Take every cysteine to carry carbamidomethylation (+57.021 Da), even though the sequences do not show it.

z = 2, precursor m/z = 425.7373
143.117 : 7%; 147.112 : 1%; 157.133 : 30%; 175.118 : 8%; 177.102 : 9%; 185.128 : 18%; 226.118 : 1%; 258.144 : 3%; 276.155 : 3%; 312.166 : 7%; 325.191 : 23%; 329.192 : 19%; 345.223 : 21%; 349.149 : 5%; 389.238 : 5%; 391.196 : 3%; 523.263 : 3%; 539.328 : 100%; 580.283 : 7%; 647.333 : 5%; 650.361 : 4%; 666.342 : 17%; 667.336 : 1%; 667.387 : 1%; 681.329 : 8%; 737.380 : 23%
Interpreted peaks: 147.11 [y1], 276.16 [y2], 389.24 [y3], 666.34 [y5], 737.38 [y6], 185.13 [b2], 258.14 [y2-18], 157.13 [a2], 349.15 [int. ANY], 391.20 [int. NYL]
Leading candidate: LANYLEK
Confidence: 85%
Modified residues: none; Elemental formula: C39H63N9O12; Error: +0.5 ppm; Order not shown by the fragments: N3-Y4

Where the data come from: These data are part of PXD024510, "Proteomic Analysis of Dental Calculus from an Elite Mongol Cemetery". The material is from Homo sapiens. Recorded for this sample: material: dental calculus (archaeological); extract: SP3 protein extraction, trypsin digest. Digested with trypsin. Data were collected on Q Exactive.